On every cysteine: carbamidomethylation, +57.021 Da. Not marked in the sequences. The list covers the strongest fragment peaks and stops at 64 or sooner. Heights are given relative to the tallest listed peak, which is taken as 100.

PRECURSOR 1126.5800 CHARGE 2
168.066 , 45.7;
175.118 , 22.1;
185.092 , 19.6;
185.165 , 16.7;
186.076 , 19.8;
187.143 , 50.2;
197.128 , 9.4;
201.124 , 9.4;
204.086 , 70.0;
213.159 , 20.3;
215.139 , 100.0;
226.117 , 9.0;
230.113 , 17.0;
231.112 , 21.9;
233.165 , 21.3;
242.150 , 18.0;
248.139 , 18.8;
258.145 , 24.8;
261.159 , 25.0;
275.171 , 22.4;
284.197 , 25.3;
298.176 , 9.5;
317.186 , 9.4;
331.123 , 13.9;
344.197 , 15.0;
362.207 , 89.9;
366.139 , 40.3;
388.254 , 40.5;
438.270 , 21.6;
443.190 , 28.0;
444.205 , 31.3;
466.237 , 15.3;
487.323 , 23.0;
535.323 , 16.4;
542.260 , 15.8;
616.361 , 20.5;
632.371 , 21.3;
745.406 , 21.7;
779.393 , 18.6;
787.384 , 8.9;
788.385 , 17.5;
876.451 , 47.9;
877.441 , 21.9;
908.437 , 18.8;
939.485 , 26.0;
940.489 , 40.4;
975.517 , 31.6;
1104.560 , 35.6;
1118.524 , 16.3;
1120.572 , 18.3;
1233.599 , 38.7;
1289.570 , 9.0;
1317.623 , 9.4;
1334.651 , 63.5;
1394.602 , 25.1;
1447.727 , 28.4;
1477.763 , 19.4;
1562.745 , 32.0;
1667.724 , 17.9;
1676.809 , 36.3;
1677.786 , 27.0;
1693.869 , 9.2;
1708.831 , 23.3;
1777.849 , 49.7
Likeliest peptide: TLFLTNDLTEEVMEEVLQK (0.99)
PTMs: none; Molecular formula: C99H162N22O35S; Calculated mass: 2251.1294 Da; Precursor mass error: +7.1 ppm; Matched intensity: 56%; Bond coverage: 16 of 18; Protein match: NIF3-like protein 1 (NIF3L1, Q9GZT8); Location: 66-84; Observed mass: 2251.145 Da
Fragment ions: 275.171 [y(2)], 388.254 [y(3)], 487.323 [y(4)], 616.361 [y(5)], 745.406 [y(6)], 876.451 [y(7)], 975.517 [y(8)], 1104.560 [y(9)], 1233.599 [y(10)], 1334.651 [y(11)], 1447.727 [y(12)], 1562.745 [y(13)], 1676.809 [y(14)], 1777.849 [y(15)], 215.139 [b(2)], 362.207 [b(3)], 258.145 [y(2)-NH3], 1317.623 [y(11)-NH3], 197.128 [b(2)-H2O], 344.197 [b(3)-H2O], 788.385 [b(7)-NH3], 187.143 [a(2)], 185.165 [internal VL-CO], 213.159 [internal VL], 233.165 [internal LF-CO], 242.150 [internal LQ], 261.159 [internal LF], 331.123 [internal TND], 444.205 [internal LTND]

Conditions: The sample under study is from Homo sapiens. The sample: strain: OVISE; material: cultured cells; genotype: ARID1A mutant with tet-inducible wild-type ARID1A; treatment: vehicle (DMSO); time: 96 h; medium: RPMI 1640 with 10% fetal calf serum. Which fragmentation method? HCD.